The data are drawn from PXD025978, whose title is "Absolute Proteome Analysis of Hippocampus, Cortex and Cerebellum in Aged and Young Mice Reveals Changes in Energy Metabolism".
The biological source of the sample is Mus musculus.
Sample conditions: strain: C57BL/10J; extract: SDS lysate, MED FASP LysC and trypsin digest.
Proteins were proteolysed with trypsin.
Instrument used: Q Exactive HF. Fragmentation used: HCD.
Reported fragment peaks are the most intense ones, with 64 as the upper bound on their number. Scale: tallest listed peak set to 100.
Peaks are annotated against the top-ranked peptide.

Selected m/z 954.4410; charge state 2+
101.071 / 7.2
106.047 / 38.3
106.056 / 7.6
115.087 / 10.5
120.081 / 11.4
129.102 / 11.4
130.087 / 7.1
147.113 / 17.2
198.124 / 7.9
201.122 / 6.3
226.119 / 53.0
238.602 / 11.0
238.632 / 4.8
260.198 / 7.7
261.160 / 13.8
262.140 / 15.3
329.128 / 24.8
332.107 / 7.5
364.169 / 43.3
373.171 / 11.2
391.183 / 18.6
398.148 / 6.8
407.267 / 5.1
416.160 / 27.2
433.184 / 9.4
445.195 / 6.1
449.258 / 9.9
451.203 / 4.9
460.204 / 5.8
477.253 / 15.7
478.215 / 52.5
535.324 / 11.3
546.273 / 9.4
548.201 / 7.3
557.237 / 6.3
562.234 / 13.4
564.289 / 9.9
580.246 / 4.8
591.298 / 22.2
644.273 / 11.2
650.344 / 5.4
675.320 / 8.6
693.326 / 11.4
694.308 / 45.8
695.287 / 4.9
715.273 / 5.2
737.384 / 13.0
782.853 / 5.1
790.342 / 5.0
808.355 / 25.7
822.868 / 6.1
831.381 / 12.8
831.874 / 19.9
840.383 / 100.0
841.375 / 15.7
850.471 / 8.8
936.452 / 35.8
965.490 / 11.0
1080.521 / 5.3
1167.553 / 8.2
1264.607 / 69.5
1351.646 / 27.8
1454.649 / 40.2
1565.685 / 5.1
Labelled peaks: y1 = 147.113; y2 = 260.198; y3 = 407.267; y4 = 535.324; y5 = 650.344; y6 = 737.384; y7 = 850.471; y8 = 965.490; y9 = 1080.521; y10 = 1167.553; y11 = 1264.607; y12 = 1351.646; y13 = 1454.649; y15(2+) = 840.383; b5 = 557.237; b6 = 644.273; y1-18 = 129.102; y1-17 = 130.087; y14-17 = 1565.685; y14-18(2+) = 782.853; y15-18(2+) = 831.381; y15-17(2+) = 831.874; a2 = 201.122; int PQC = 329.128; int PQCS = 416.160; imm. Q = 101.071; imm. F = 120.081
Candidate: LDPQCSPSDDLSDQFIK
Confidence in the match: 99%
Also possible: none
Elemental formula: C81H126N20O31S
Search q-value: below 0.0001
Source protein: Protein phosphatase 1 regulatory subunit 17 (Ppp1r17, Q9Z2E4)
Position in protein: 24-40
Protein's organism: Mus musculus
Order taken from the database: L1-D2, P3-Q4